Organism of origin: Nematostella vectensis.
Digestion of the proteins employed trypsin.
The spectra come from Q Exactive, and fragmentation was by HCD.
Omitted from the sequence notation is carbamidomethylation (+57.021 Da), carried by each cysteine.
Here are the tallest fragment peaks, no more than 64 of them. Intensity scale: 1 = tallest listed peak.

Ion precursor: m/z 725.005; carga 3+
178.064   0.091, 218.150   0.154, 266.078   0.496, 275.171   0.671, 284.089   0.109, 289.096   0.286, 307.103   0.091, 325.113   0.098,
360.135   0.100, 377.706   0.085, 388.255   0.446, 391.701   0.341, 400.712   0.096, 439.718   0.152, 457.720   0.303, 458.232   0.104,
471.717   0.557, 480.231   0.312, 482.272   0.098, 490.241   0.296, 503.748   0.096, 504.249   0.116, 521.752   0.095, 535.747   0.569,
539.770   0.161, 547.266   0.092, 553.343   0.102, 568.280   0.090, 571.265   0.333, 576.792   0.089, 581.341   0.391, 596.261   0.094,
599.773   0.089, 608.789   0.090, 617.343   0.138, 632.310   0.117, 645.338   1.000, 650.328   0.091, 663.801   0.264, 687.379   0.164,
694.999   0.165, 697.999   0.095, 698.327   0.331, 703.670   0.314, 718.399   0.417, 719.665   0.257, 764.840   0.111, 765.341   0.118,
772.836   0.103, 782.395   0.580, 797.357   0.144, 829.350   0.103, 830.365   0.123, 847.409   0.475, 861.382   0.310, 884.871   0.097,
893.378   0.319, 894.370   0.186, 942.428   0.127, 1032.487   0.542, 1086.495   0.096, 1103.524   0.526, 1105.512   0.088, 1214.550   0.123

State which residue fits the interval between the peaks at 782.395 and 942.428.
Difference 160.033, in line with cysteine (C) with carbamidomethylation (residue mass 160.031).

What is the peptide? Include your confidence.
M(ox)REIVHCQAGQCGNQIGAK
Confidence: high

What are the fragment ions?
218.150 y2 | 275.171 y3 | 289.096 internal CQ | 360.135 internal CQA | 388.255 y4 | 391.701 b6^2 | 471.717 b7^2 | 482.272 b4-CH4SO | 535.747 b8^2 | 571.265 b9^2 | 581.341 b5-CH4SO | 599.773 b10^2 | 617.343 a5 | 645.338 b5 | 663.801 b11^2 | 687.379 y7 | 703.670 p-CH4SO^3 | 718.399 b6-CH4SO | 764.840 y14^2 | 765.341 y14^2 M+1 | 782.395 b6 | 829.350 b14^2 | 847.409 y8 | 884.871 b15-NH3^2 | 893.378 b15^2 | 942.428 b7 | 1032.487 y10 | 1086.495 y11-NH3 | 1103.524 y11 | 1214.550 y12-NH3